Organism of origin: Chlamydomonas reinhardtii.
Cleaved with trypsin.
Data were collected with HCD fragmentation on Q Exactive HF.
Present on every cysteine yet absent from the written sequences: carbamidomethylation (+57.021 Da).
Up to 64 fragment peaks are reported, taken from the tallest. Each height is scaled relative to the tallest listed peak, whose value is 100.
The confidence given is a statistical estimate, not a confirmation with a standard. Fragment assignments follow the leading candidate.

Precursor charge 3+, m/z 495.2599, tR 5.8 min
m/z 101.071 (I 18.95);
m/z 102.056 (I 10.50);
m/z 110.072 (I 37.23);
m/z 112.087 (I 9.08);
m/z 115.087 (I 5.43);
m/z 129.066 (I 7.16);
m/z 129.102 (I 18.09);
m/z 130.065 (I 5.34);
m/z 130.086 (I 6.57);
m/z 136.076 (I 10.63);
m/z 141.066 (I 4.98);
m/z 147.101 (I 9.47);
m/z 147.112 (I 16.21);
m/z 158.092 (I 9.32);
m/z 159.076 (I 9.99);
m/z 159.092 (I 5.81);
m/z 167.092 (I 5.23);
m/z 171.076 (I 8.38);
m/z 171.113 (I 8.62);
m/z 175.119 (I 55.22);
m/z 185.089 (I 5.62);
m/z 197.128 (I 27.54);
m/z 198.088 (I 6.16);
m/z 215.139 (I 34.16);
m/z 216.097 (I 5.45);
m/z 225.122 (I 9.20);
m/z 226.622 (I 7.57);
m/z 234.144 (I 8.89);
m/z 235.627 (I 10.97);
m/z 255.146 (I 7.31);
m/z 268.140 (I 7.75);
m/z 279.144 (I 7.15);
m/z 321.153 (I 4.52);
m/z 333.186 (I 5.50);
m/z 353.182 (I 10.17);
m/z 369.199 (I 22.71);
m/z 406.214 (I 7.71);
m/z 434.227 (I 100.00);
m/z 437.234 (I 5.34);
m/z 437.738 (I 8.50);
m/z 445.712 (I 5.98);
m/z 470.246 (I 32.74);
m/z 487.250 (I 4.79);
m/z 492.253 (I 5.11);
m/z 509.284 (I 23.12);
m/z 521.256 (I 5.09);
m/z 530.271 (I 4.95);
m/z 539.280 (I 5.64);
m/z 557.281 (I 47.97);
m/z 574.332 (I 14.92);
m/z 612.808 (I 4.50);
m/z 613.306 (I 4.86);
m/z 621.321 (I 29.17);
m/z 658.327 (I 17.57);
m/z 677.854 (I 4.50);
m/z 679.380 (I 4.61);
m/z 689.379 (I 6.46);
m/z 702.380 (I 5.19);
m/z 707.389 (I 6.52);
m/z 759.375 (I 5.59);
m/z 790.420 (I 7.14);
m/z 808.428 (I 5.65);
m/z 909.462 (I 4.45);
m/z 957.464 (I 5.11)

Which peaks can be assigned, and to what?
y1 +R 175.119, y3 +GH 369.199, y4 +T 470.246, y4(2+) 235.627, y5 +S 557.281, y5(2+) 279.144, y6 +T 658.327, y7 +T 759.375, y11(2+) 621.321, y1-17 158.092, y4-18(2+) 226.622, y6-17(2+) 321.153, y11-17(2+) 612.808, b2-18 225.122, b3-18 353.182, b4-18 509.284, b4-18(2+) 255.146, b6-18 707.389, b7-18 808.428, a1 102.056, a2 215.139, int(TG-18) 141.066, int(TG) 159.076, Q immonium 101.071, H immonium 110.072, R-17 immonium 112.087, y11-17(2+)+i 613.306

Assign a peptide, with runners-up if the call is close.
ELQRPTTTSTGHR, 99%

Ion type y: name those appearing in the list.
y1, y3, y4, y5, y6, y7 and y11.